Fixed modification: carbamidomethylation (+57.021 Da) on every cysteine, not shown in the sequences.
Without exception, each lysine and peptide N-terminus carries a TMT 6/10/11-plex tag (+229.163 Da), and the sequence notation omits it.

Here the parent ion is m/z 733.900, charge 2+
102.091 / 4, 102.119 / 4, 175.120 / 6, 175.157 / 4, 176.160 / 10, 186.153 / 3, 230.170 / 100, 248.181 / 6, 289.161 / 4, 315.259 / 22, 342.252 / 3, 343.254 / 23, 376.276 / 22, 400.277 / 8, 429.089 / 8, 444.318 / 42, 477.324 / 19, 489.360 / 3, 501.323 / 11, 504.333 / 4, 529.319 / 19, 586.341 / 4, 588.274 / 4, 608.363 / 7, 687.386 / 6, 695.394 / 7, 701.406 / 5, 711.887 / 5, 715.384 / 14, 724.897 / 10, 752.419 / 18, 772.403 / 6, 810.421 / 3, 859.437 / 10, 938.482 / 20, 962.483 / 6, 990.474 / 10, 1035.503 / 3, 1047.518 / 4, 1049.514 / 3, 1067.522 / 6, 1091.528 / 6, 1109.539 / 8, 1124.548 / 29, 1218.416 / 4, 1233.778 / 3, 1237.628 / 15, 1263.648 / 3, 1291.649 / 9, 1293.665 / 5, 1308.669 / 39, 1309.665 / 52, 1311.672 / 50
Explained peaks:
| m/z | ion |
|---|---|
| 376.276 | y(1) +K |
| 477.324 | y(2) +T |
| 608.363 | y(3) +M |
| 695.394 | y(4) +S |
| 752.419 | y(5) +G |
| 938.482 | y(7) +GE |
| 1067.522 | y(8) +E |
| 1124.548 | y(9) +G |
| 343.254 | b(1) +L |
| 400.277 | b(2) +G |
| 529.319 | b(3) +E |
| 586.341 | b(4) +G |
| 715.384 | b(5) +E |
| 772.403 | b(6) +G |
| 859.437 | b(7) +S |
| 990.474 | b(8) +M |
| 1091.528 | b(9) +T |
| 1049.514 | y(8)-H2O |
| 315.259 | a(1) |
| 501.323 | a(3) |
| 687.386 | a(5) |
| 962.483 | a(8) |
| 724.897 | p-H2O²⁺ |
| 230.170 | whole tag |
Possible peptides:
- LGEGEGSMTK, 99%
Chemical formula: C56[13C]8H109N13[15N]2O21S; Explained intensity: 55%; Cleavages seen: 9 of 9; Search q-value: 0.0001

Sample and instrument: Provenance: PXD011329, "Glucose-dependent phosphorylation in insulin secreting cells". The sample was sourced from Rattus norvegicus. Sample details: strain: INS-1E; material: cell lysate; medium: Krebs-Ringer bicarbonate HEPES buffer; multiplexed conditions: high glucose 16.7 mM and low glucose 2.5 mM at 5, 30 and 60 min. Digestion protease: trypsin. Measured on LTQ Orbitrap Elite.